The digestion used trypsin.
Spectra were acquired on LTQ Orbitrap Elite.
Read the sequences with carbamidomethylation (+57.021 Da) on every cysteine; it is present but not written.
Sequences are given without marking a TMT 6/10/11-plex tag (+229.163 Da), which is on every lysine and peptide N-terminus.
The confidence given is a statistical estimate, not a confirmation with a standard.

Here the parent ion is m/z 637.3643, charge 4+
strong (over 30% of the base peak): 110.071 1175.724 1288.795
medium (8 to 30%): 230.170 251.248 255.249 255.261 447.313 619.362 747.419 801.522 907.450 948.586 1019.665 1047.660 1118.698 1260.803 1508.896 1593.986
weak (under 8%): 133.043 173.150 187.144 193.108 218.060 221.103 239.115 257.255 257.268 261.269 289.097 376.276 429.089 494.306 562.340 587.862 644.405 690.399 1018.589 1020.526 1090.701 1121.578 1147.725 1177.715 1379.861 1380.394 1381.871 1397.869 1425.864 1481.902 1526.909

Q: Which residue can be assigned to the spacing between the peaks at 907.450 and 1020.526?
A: The difference is 113.076, which corresponds to leucine or isoleucine (L/I), residue mass 113.084.

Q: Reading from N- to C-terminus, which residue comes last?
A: Lysine, symbol K.

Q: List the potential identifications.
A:
1. KVDFVAGLHTICGAGDAK - firm

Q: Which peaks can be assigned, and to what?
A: y(1) (376.28) | y(2) (447.31) | y(3) (562.34) | y(4) (619.36) | y(5) (690.40) | y(6) (747.42) | y(7) (907.45) | y(8) (1020.53) | y(9) (1121.58) | b(3) (801.52) | b(4) (948.59) | b(5) (1047.66) | b(6) (1118.70) | b(7) (1175.72) | b(8) (1288.80) | b(9) (1425.86) | b(10) (1526.91) | b(10)-H2O (1508.90) | a(5) (1019.67) | a(6) (1090.70) | a(7) (1147.73) | a(8) (1260.80) | a(9) (1397.87) | int CG (218.06) | int HT-H2O (221.10) | int HT (239.12) | int CGA (289.10) | imm H (110.07) | imm C(cam) (133.04) | whole tag (230.17)

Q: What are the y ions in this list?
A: y1, y2, y3, y4, y5, y6, y7, y8 and y9.

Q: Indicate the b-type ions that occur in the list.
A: b3, b4, b5, b6, b7, b8, b9 and b10.

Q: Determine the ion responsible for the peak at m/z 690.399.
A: The peak at m/z 690.399 comes from y(5), that is, the last 5 residues (AGDAK), charge 1+.

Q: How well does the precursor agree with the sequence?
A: theoretical_mz=637.3647; error=-0.6 ppm.